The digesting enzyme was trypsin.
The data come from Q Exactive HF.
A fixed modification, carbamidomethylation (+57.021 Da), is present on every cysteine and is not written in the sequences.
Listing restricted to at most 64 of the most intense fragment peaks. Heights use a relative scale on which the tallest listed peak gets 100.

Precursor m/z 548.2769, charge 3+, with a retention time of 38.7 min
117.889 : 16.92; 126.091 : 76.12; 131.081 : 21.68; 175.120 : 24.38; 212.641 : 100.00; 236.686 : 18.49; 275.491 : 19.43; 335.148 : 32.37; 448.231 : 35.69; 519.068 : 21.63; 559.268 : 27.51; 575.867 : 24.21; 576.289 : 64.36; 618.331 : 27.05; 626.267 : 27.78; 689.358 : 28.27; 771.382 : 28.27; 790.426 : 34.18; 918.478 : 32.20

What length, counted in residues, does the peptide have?
It contains 13 residues.

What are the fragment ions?
175.120 [y1], 335.148 [y2], 448.231 [y3], 576.289 [y4], 790.426 [y6], 918.478 [y7], 771.382 [y12(2+)], 626.267 [b5], 559.268 [y4-NH3], 131.081 [a2], 126.091 [immonium K(ac)-NH3]

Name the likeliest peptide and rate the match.
TGK(+42.01)CHVQTIQLCR
P(correct): 98%
Lower-ranked matches: n/a

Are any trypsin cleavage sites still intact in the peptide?
No missed cleavages.

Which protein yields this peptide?
Pescadillo homolog (Pes1, Q9EQ61), residues 150 to 162.